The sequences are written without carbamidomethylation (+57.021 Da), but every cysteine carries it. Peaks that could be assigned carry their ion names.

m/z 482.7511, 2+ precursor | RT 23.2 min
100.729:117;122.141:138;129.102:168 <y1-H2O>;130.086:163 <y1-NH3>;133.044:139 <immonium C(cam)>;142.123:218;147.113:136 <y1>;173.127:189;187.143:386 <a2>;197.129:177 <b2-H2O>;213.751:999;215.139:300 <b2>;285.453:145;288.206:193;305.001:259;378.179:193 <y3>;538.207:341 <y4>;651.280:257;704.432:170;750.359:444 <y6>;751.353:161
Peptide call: ITVLCCAK
Posterior probability: 0.99
Modifications: only the fixed ones
Error: -0.5 ppm
Intensity explained: 46%
Source protein: Probable cytosol aminopeptidase (pepA, P9WHT3)
Neutral mass: 963.488 Da

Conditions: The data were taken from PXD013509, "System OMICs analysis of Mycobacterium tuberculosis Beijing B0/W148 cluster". Origin (species): Mycobacterium tuberculosis. Sample conditions: material: cells; medium: Middlebrook 7H9 with OADC; extract: whole-cell lysate, in-gel trypsin digest. The protease used was trypsin. Acquired on Q Exactive.